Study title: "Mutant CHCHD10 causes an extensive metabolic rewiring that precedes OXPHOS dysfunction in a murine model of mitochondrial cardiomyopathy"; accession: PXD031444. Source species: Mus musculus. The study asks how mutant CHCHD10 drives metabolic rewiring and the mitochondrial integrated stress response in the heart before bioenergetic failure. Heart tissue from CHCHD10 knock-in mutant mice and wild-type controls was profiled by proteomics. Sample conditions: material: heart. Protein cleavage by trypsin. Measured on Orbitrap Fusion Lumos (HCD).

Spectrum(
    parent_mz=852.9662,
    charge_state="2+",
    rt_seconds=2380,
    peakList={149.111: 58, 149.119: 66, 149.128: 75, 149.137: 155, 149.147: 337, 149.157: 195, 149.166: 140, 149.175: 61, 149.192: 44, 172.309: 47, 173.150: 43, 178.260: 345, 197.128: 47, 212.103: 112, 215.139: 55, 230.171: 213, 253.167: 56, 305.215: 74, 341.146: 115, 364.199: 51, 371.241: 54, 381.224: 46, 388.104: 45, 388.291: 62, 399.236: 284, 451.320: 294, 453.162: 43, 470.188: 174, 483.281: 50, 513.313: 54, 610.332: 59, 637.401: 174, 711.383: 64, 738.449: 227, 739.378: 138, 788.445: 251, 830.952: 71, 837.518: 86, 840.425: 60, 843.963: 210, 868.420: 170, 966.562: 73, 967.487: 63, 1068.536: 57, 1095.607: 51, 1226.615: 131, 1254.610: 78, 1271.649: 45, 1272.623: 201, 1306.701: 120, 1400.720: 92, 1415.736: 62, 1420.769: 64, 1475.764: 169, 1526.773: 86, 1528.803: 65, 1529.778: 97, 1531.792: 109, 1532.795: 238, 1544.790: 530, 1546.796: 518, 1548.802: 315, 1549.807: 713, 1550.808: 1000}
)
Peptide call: ELRPNEEVTWK(tmtpro)
Reliability: secure, 99%
Mods: a TMTpro tag on K11
Molecular formula: C70[13C]7H122N18[15N]2O23
Calculated monoisotopic mass: 1703.9167 Da
Precursor error: +0.7 ppm
Explained intensity: 32%
Bond coverage: 8 of 10
Protein match: NADH dehydrogenase [ubiquinone] 1 beta subcomplex subunit 1 (Ndufb1, P0DN34)
Taxon: Mus musculus
Neutral mass: 1703.918 Da
Residues whose order the peaks leave open: L2-R3, P4-N5
Ion assignments: 215.139 (a(2)), 305.215 (cleaved tag), 341.146 (PNE internal), 371.241 (a(3)), 381.224 (b(3)-H2O), 399.236 (b(3)), 451.320 (y(1)), 470.188 (PNEE internal), 610.332 (b(5)), 637.401 (y(2)), 711.383 (a(6)), 738.449 (y(3)), 739.378 (b(6)), 788.445 (y(10)²⁺), 837.518 (y(4)), 840.425 (a(7)), 843.963 (precursor-H2O²⁺), 868.420 (b(7)), 966.562 (y(5)), 967.487 (b(8)), 1068.536 (b(9)), 1095.607 (y(6)), 1226.615 (a(10)), 1254.610 (b(10)), 1306.701 (y(8))